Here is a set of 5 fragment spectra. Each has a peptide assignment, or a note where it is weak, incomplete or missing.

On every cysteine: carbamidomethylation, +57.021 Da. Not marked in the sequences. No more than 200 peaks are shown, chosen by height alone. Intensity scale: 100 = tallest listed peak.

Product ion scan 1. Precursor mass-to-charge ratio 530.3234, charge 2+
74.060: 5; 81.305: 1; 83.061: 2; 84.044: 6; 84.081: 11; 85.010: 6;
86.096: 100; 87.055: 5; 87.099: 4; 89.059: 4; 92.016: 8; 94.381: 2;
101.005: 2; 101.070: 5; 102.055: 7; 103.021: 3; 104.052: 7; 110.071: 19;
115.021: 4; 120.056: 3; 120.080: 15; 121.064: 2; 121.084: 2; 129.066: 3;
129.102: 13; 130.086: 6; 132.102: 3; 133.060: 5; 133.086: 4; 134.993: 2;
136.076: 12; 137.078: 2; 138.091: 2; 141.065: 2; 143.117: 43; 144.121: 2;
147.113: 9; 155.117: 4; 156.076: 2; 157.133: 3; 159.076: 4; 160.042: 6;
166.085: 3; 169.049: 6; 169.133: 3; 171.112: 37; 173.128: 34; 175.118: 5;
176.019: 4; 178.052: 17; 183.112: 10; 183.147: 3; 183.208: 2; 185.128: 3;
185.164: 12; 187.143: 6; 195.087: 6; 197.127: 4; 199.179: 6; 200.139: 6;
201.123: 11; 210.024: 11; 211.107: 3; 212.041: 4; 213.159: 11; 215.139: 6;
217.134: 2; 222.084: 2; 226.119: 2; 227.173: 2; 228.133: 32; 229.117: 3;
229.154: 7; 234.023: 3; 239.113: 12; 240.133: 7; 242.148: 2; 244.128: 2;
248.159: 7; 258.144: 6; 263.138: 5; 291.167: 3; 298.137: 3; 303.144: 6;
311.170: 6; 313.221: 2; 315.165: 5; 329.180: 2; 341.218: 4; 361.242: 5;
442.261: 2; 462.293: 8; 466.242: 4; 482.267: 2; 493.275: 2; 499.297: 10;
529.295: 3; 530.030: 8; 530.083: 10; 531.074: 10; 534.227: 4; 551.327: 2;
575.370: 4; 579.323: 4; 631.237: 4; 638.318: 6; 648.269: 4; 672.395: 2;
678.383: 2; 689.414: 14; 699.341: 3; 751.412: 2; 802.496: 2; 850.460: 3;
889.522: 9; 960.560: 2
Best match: VASINLTLTK
Estimated probability: 0.99
Fragment ions:
| m/z | ion |
|---|---|
| 74.060 | imm T |
| 84.081 | imm K-NH3 |
| 86.096 | imm L/I |
| 87.055 | imm N |
| 87.099 | imm L/I iso1 |
| 129.102 | y1-H2O+ |
| 130.086 | y1-NH3+ |
| 143.117 | a2+ |
| 144.121 | a2+ iso1 |
| 147.113 | y1+ |
| 171.112 | b2+ |
| 240.133 | b3-H2O+ |
| 248.159 | y2+ |
| 258.144 | b3+ |
| 311.170 | int NLT-H2O |
| 315.165 | int SIN |
| 329.180 | int NLT |
| 341.218 | int INL |
| 361.242 | y3+ |
| 442.261 | int INLT |
| 462.293 | y4+ |
| 575.370 | y5+ |
| 672.395 | y6-NH3+ |
| 689.414 | y6+ |
| 802.496 | y7+ |
| 889.522 | y8+ |
| 960.560 | y9+ |

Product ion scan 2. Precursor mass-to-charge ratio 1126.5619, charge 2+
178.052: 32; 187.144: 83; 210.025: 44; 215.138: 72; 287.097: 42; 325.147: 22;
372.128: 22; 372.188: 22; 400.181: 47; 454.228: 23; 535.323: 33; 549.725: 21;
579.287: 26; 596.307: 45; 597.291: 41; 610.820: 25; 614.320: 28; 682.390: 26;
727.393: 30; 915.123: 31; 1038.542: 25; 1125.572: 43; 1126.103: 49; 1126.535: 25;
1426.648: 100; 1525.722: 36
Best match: TIIDGNLVSGEDAGNNFFLQK
Estimated probability: 0.90
Fragment ions:
| m/z | ion |
|---|---|
| 187.144 | a2+ |
| 215.138 | b2+ |
| 287.097 | int DGN |
| 400.181 | int IDGN |
| 535.323 | y4+ |
| 596.307 | b6-H2O+ |
| 597.291 | b6-NH3+ |
| 614.320 | b6+ |
| 682.390 | y5+ |
| 727.393 | b7+ |
| 1038.542 | y9+ |
| 1426.648 | y13+ |
| 1525.722 | y14+ |

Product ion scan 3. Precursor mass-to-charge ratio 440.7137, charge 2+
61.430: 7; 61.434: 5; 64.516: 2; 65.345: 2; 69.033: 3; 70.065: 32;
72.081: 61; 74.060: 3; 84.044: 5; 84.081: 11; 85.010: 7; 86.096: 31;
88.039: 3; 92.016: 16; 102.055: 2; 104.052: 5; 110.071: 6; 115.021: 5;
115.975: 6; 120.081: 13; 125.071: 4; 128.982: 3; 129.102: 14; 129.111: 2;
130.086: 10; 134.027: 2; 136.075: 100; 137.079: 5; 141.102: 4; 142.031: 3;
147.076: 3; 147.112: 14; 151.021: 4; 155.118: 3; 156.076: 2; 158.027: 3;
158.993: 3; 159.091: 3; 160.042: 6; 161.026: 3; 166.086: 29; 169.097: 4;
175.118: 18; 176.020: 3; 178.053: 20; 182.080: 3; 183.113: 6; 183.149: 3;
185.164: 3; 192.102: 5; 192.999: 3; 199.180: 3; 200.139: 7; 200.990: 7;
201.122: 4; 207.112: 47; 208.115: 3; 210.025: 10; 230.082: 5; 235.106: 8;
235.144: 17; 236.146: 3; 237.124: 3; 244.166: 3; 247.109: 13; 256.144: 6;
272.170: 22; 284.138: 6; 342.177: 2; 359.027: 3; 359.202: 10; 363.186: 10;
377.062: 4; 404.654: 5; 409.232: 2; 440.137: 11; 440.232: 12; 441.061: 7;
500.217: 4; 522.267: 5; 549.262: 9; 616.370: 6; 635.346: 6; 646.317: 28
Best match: YAPWSEK
Estimated probability: 0.35
Fragment ions:
| m/z | ion |
|---|---|
| 70.065 | imm P |
| 84.044 | imm E-H2O |
| 84.081 | imm K-NH3 |
| 102.055 | imm E |
| 129.102 | y1-H2O+ |
| 130.086 | y1-NH3+ |
| 136.075 | imm Y |
| 137.079 | imm Y iso1 |
| 147.112 | y1+ |
| 159.091 | imm W |
| 207.112 | a2+ |
| 208.115 | a2+ iso1 |
| 235.106 | b2+ |
| 363.186 | y3+ |
| 549.262 | y4+ |
| 646.317 | y5+ |

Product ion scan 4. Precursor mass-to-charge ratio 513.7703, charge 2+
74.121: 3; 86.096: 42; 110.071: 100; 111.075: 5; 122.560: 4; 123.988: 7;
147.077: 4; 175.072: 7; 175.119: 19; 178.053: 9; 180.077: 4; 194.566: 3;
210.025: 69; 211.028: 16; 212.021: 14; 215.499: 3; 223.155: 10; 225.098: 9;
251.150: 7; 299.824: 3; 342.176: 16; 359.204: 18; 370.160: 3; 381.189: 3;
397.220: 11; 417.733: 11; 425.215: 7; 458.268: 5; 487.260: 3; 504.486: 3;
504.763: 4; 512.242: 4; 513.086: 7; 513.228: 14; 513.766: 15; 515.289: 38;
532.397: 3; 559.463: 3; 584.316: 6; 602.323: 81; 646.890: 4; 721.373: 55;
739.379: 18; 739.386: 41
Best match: SSLHSGVPSR
Estimated probability: 0.99
Fragment ions:
| m/z | ion |
|---|---|
| 86.096 | imm L/I |
| 110.071 | imm H |
| 111.075 | imm H iso1 |
| 147.077 | a2+ |
| 175.072 | b2+ |
| 175.119 | y1+ |
| 223.155 | int LH-CO |
| 225.098 | int HS |
| 251.150 | int LH |
| 342.176 | y3-NH3+ |
| 359.204 | y3+ |
| 381.189 | int HSGV |
| 397.220 | a4+ |
| 417.733 | y8-H2O++ |
| 425.215 | b4+ |
| 458.268 | y4+ |
| 504.763 | p-H2O++ |
| 584.316 | y6-H2O+ |
| 602.323 | y6+ |
| 721.373 | y7-H2O+ |
| 739.386 | y7+ |

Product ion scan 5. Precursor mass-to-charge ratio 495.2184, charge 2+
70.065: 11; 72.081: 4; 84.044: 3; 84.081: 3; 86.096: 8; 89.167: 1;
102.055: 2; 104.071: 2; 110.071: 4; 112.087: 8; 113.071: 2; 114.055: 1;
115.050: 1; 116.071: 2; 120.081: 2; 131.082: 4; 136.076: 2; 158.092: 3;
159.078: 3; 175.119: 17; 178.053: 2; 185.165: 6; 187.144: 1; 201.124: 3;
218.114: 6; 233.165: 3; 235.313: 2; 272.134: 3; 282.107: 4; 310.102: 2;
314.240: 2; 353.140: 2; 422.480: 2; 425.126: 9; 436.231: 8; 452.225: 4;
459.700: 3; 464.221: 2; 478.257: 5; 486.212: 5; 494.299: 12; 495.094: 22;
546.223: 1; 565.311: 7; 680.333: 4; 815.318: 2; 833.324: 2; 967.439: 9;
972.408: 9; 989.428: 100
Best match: ASEDIYNR plus a sodium ion in place of a proton (+21.982 Da), site not determined
Estimated probability: 0.90
Fragment ions:
| m/z | ion |
|---|---|
| 86.096 | imm L/I |
| 112.087 | imm R-NH3 |
| 131.082 | a2+ |
| 136.076 | imm Y |
| 158.092 | y1-NH3+ |
| 159.078 | b2+ |
| 175.119 | y1+ |
| 272.134 | y2-NH3+ |
| 282.107 | a3+ |
| 310.102 | b3+ |
| 425.126 | b4+ |
| 452.225 | y3+ |
| 459.700 | y7++ |
| 486.212 | p-H2O++ |
| 565.311 | y4+ |
| 680.333 | y5+ |
| 815.318 | b7+ |
| 989.428 | p+ |

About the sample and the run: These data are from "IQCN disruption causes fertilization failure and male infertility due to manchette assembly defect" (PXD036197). The biological material was derived from Mus musculus. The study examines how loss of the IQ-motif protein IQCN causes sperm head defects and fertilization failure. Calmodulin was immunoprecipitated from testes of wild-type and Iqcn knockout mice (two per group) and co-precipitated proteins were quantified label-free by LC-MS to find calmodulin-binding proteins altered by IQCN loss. Enzyme used for proteolysis: trypsin. The peptides were measured on Q Exactive HF. The software merged each recognised isotope cluster into one peak at charge 1.